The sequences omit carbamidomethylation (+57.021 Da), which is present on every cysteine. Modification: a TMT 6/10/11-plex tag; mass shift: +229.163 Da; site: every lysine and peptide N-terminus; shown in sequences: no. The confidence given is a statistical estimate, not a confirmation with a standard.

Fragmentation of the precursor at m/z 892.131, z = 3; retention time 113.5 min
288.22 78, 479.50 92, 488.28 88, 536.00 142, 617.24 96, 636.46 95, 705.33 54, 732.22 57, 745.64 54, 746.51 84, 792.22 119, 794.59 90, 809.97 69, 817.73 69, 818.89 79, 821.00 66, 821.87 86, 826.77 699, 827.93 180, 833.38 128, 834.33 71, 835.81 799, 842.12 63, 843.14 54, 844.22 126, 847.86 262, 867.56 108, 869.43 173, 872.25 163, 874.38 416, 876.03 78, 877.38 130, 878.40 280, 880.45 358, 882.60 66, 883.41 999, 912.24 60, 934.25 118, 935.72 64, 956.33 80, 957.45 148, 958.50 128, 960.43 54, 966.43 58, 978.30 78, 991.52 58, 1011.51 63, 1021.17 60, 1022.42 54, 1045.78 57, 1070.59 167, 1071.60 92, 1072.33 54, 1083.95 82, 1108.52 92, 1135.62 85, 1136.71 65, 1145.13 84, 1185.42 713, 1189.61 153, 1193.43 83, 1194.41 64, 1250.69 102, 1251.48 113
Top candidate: SILTSLLLNSS(ph)QSSTSEETVLR - weak, 50%; SILTSLLLNSSQS(ph)STSEETVLR - very weak, 15%; SILTSLLLNS(ph)SQSSTSEETVLR - very weak, 15%; SILTSLLLNSSQSS(ph)TSEETVLR - very weak, 10%
Species: Homo sapiens | Precursor neutral mass: 2673.371 Da
Peak identities for the first candidate:
b8: 1070.59
b15-H3PO4^2: 872.25
b7: 957.45
y7: 833.38
b6: 844.22
y8: 934.25
b21^2: 1250.69
y5: 617.24
b10^2: 636.46
y10: 1108.52
b8+i: 1071.60
y4: 488.28
b14-H3PO4^2: 821.87
b19-H2O^2: 1135.62
y6: 746.51
y2: 288.22
y7+i: 834.33
y13^2: 745.64

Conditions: The sample derives from Homo sapiens. Conditions of this sample: strain: HEK293T; material: cells; extract: phosphopeptide enrichment (Fe-NTA); fraction: 1. Digest: trypsin. For these measurements the instrument was Orbitrap Fusion Lumos and fragmentation was done by CID. Fragment masses are of low resolution, good to about 0.5 m/z.